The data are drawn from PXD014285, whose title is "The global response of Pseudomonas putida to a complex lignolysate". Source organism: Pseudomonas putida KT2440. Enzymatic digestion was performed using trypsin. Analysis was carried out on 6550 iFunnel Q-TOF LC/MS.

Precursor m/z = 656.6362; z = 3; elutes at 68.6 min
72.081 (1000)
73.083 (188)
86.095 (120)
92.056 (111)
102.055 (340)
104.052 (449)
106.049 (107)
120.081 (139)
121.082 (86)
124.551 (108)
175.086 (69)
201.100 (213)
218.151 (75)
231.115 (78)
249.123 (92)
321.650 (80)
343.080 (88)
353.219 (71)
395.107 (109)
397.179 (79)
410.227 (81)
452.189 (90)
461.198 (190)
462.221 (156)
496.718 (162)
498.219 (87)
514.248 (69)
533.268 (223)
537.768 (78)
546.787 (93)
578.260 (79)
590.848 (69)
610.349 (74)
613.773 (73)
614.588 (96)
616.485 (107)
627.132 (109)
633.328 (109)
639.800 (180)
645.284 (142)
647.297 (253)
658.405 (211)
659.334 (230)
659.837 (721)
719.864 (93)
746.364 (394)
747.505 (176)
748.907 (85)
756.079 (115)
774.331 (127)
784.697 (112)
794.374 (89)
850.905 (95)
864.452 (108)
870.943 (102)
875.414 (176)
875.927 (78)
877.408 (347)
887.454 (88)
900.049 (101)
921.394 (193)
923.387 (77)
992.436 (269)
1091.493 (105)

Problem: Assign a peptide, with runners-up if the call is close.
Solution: {"DPVDAFFEAVMVNAEDAK": "high"}

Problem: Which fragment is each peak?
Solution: imm V 72.081; imm V iso1 73.083; imm E 102.055; imm M 104.052; imm F 120.081; y2 218.151; y4 462.221; b5 498.219; b6 645.284; y6 647.297; y7 746.364; b7-H2O 774.331; y8 877.408; b8 921.394; b9 992.436; b10 1091.493

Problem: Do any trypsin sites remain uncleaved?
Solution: Count: 0.

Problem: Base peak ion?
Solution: The identity of the m/z 72.081 peak is imm V: the immonium ion of valine.

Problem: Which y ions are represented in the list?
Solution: y2, y4, y6, y7 and y8.